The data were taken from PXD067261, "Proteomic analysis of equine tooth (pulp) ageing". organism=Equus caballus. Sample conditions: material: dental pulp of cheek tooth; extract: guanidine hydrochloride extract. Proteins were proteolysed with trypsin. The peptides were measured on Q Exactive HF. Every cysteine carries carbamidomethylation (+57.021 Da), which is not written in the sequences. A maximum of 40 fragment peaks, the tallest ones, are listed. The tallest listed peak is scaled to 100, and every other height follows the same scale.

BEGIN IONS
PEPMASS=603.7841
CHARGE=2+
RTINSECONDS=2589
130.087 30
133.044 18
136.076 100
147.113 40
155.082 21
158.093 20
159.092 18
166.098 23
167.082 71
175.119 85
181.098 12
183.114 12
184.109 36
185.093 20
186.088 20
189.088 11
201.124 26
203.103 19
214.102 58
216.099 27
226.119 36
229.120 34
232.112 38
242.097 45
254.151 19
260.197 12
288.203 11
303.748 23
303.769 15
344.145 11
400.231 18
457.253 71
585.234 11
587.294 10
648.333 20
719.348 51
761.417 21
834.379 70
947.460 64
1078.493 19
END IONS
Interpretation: QMLDDFGPQR (prob. 99%)
Mods: none | Formula: C51H79N15O17S | Precursor mass error: +3.1 ppm | Explained intensity: 40% | Cleavages seen: 7 of 9 | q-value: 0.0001 | Source protein: Uroporphyrinogen decarboxylase (UROD, A0A3Q2I0X0) | Protein positions: 415-424 | Taxon: Equus caballus | Measured neutral mass: 1205.554 Da | Order not shown by the fragments: D5-F6, P8-Q9
Annotation: y1-NH3 = 158.093; y1 = 175.119; a2 = 232.112; b2-H2O = 242.097; internal LDD = 344.145; y3 = 400.231; y4 = 457.253; b5-H2O = 585.234; y5-NH3 = 587.294; y6 = 719.348; y7 = 834.379; y8 = 947.460; y9 = 1078.493